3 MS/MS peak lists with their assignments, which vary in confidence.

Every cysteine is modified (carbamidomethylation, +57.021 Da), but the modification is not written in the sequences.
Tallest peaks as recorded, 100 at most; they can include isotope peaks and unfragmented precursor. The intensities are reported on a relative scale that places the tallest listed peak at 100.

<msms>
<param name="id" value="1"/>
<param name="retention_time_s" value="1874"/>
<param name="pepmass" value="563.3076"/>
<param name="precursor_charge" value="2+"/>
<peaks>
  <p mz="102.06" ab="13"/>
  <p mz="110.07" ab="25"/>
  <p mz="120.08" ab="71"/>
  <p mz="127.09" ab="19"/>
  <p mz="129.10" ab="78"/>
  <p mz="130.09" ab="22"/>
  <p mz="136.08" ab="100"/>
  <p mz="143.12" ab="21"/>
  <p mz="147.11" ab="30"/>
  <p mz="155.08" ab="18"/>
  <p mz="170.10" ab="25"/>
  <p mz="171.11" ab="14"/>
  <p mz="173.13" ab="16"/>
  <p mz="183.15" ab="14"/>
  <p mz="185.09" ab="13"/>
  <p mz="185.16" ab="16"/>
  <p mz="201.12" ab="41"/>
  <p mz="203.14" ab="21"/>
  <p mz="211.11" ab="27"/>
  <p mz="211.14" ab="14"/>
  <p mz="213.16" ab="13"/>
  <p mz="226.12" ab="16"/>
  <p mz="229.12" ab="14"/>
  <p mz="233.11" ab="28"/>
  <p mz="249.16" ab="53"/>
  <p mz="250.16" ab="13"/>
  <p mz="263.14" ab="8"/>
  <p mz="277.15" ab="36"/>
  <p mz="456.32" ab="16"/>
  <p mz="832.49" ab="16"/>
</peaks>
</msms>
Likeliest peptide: unidentified

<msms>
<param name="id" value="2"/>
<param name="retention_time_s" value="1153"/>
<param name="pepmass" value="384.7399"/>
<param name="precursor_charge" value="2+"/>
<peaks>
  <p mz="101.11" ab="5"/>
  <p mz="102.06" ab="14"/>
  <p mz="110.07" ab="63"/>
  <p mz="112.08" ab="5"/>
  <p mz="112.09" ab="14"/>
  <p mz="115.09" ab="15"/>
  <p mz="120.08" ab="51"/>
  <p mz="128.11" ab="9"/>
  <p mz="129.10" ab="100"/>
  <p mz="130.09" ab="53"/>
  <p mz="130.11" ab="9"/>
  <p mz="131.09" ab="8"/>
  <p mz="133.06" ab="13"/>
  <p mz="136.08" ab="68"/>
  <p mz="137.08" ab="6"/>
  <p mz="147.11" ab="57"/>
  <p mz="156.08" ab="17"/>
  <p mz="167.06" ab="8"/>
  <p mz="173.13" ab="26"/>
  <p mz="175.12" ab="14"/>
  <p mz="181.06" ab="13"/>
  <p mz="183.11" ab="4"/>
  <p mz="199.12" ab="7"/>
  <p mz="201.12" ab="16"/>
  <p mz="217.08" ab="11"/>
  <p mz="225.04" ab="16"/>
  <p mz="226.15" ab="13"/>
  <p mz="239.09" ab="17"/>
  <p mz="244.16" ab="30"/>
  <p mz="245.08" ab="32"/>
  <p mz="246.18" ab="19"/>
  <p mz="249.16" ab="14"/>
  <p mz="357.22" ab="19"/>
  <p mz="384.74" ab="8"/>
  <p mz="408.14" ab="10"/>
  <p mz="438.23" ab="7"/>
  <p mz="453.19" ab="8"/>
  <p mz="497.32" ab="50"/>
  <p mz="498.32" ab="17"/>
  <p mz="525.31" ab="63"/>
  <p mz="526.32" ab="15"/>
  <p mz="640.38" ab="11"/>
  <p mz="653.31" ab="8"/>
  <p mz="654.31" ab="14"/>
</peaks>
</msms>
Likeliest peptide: unidentified

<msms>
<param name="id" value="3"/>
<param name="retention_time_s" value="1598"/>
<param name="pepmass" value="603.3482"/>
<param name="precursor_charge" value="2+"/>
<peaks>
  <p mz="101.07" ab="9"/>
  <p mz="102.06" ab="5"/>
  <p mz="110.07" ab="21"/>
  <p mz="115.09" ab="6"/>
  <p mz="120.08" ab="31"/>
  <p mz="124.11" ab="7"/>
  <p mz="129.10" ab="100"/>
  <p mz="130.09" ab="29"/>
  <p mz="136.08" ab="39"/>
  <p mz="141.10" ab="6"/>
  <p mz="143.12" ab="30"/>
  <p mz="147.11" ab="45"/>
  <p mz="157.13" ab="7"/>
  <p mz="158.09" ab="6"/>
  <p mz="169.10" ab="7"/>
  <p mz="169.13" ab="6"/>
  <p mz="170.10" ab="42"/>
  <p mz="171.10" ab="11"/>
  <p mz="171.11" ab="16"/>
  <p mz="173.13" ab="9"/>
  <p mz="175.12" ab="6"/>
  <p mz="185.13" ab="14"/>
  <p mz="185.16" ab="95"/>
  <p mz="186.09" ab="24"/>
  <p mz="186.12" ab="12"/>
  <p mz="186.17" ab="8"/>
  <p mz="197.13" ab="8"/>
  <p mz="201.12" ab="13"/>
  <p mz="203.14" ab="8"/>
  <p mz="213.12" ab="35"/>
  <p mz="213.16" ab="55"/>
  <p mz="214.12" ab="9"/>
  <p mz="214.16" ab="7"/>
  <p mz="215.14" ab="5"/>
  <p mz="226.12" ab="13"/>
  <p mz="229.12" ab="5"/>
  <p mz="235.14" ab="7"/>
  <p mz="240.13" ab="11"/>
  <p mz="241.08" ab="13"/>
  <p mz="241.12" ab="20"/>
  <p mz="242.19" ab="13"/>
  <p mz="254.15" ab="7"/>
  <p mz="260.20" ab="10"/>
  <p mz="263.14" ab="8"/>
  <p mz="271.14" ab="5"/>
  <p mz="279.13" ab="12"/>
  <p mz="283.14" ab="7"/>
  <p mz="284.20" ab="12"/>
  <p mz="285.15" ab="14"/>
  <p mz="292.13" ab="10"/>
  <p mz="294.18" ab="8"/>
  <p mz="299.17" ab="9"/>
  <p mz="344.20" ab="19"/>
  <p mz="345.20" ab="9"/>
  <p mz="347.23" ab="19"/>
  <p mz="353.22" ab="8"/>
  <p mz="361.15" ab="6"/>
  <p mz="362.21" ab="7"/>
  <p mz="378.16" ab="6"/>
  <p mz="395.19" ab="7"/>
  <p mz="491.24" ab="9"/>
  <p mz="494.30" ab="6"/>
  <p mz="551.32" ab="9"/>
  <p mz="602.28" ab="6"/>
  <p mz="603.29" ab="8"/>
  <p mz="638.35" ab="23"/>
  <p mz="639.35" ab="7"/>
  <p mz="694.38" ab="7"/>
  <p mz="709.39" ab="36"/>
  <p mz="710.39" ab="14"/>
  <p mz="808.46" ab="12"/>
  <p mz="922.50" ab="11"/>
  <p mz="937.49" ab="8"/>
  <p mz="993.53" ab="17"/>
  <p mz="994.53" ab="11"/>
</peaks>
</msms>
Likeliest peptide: unknown

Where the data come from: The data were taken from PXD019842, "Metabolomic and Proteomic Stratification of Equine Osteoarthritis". The material is from Equus caballus. Digestion of the proteins employed trypsin. For these measurements the instrument was Q Exactive.